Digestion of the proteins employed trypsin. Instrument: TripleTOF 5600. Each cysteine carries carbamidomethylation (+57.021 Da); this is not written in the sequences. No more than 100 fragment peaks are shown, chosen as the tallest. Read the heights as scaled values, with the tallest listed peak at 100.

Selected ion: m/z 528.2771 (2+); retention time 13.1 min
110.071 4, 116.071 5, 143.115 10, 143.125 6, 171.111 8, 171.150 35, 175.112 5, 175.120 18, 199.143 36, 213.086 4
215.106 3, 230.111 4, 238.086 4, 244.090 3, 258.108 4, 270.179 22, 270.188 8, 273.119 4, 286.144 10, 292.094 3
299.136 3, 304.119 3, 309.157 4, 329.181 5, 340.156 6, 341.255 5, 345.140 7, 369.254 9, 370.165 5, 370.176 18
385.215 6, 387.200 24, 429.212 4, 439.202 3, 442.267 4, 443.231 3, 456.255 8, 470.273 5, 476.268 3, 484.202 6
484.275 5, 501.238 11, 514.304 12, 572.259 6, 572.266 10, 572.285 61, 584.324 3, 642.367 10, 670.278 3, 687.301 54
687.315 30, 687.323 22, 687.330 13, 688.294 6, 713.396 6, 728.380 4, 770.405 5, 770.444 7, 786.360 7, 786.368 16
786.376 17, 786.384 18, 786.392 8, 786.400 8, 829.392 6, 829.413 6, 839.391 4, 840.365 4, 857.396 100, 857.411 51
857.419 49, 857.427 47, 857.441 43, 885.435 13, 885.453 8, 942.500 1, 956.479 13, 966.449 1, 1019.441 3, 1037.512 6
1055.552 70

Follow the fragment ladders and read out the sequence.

The neutral mass is 1054.540 Da for the 2+ precursor at m/z 528.2771.

y series (read from the C-terminus; start 19.018, water plus a proton):
y1 175.120: +156.102 = R
y3 387.200: +212.080 = a gap consistent with D + P
y4 501.238: +114.038 = N
y5 572.285: +71.047 = A
y6 687.301: +115.016 = D
y7 786.376: +99.075 = V
y8 857.411: +71.035 = A
y9 956.479: +99.068 = V
Intact peptide (MH+) less the final y ion: 99.07 = V

Starting from a proton (1.007), the b series reads from the N-terminus:
b2 199.143: +198.136 = tentatively V + V
b3 270.179: +71.036 = A
b4 369.254: +99.075 = V
b5 484.275: +115.021 = D

Result: VVAVDAN<212.080>R, incomplete where a mass is shown.

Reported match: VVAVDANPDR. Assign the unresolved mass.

Gap 212.080 -> PD (212.080)
Whole peptide: calculated 1054.541 Da, measured 1054.540.

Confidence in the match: 99%
Assigned peaks: 171.150 = a2 | 175.120 = y1 | 199.143 = b2 | 270.179 = b3 | 273.119 = y2-NH3 | 341.255 = a4 | 369.254 = b4 | 370.176 = y3-NH3 | 387.200 = y3 | 429.212 = y8^2 | 484.275 = b5 | 501.238 = y4 | 572.285 = y5 | 670.278 = y6-NH3 | 687.301 = y6 | 786.376 = y7 | 839.391 = y8-H2O | 857.411 = y8 | 956.479 = y9 | 1055.552 = p